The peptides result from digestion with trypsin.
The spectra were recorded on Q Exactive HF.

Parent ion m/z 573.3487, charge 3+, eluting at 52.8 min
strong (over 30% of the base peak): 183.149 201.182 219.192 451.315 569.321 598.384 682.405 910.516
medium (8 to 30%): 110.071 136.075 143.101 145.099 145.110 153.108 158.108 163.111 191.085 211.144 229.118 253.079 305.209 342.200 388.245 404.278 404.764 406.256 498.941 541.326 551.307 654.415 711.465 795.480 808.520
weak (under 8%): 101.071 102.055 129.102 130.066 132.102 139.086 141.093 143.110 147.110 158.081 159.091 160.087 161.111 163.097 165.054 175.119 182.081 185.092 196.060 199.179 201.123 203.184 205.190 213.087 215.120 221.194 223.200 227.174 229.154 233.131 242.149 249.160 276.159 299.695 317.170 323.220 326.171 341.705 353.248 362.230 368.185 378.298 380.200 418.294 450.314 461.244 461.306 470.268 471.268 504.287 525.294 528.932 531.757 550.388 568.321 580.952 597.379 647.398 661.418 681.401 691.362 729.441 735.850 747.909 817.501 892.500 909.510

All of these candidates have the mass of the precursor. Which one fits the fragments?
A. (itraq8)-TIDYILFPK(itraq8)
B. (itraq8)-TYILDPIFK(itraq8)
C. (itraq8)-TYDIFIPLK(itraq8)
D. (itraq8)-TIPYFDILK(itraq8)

(itraq8)-TYILDPIFK(itraq8), listed as B.

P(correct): 99%
Fragment ions: y2 598.384, y1 451.315, b2 569.321, b3 682.405, int PI-CO 183.149, b5 910.516, b1 406.256, y4 808.520, whole tag 305.209, imm Y 136.075, int PI 211.144, y3 711.465, b2-H2O 551.307, b4 795.480, a2 541.326, a3 654.415, int LD 229.118, y4²⁺ 404.764, int ILD 342.200, y2²⁺ 299.695, int DP-CO 185.092, int DP 213.087, int LDP 326.171, int IL 227.174, b5-H2O 892.500, int IL-CO 199.179, int LD-CO 201.123